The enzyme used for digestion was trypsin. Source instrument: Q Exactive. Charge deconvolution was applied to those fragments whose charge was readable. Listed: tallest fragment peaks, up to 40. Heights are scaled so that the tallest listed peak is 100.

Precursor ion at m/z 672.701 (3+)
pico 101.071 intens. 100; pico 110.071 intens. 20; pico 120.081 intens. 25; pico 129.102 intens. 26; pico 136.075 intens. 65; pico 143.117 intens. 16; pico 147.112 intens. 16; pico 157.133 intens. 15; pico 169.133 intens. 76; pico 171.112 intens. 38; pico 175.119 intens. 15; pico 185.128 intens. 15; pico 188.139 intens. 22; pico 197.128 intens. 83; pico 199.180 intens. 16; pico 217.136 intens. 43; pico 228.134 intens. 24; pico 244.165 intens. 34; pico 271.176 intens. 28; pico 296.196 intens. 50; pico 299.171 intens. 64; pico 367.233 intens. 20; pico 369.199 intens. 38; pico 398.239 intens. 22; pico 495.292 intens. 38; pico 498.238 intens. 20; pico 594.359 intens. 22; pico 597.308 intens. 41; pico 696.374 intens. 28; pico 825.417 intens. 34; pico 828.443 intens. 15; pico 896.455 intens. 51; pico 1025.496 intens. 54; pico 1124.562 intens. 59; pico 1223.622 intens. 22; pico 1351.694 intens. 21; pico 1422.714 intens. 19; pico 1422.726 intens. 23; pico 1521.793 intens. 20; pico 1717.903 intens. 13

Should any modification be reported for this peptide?
None.

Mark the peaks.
[(175.119, "y1"), (369.199, "y3"), (498.238, "y4"), (597.308, "y5"), (696.374, "y6"), (825.417, "y7"), (896.455, "y8"), (1025.496, "y9"), (1124.562, "y10"), (1223.622, "y11"), (1351.694, "y13"), (1422.726, "y14"), (1521.793, "y15"), (1717.903, "y17"), (171.112, "b2"), (299.171, "b3"), (495.292, "b5"), (594.359, "b6"), (143.117, "a2"), (271.176, "a3"), (169.133, "int PV-CO"), (197.128, "int PV"), (228.134, "int VAG"), (296.196, "int PVV"), (367.233, "int PVVA"), (101.071, "immonium Q"), (110.071, "immonium H")]

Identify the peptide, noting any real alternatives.
  IGQPVVAGAVVEAEVVEHGR, 99%

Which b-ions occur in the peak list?
b2, b3, b5 and b6.

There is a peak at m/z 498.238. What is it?
That's y4 at m/z 498.238, in other words the last 4 residues (EHGR), charge 1+.

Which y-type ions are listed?
y1, y3, y4, y5, y6, y7, y8, y9, y10, y11, y13, y14, y15 and y17.